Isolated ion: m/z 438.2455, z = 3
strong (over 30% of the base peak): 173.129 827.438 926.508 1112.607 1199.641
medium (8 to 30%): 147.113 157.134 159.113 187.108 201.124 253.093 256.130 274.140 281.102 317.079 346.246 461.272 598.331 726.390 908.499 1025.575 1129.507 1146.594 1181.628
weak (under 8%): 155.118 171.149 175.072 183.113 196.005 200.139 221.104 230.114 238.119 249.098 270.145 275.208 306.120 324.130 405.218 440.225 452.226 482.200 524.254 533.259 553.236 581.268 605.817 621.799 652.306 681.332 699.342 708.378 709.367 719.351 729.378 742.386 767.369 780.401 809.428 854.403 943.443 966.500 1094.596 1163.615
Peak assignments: 147.113: y1 | 159.113: SV-28 internal | 173.129: a2 | 175.072: SS internal | 183.113: b2-18 | 187.108: SV internal | 200.139: AK internal | 201.124: b2 | 230.114: TQ internal | 253.093: HD internal | 256.130: SSV-18 internal | 270.145: b3-18 | 274.140: SSV internal | 275.208: y2 | 324.130: HDA internal | 346.246: y3 | 405.218: y7-18^2 | 452.226: HDAK internal | 461.272: y4 | 482.200: TQHD internal | 598.331: y5 | 708.378: y6-18 | 709.367: y6-17 | 726.390: y6 | 809.428: y7-18 | 827.438: y7 | 908.499: y8-18 | 926.508: y8 | 1025.575: y9 | 1094.596: y10-18 | 1112.607: y10 | 1181.628: y11-18 | 1199.641: y11
Putative IDs:
- LSSVVTQHDAKK | 0.99
Mass error: +0.0 ppm; Intensity explained: 82%; Observed mass: 1311.715 Da

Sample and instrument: Sample: Mus musculus. Experimental condition: material: RNA pull-down eluate from differentiated neuronal cell lysate; extract: desthiobiotinylated RNA affinity purification. Digestion of the proteins employed trypsin. Spectra from Q Exactive HF. Where isotope peaks gave a fragment's charge, it was converted to its singly charged m/z.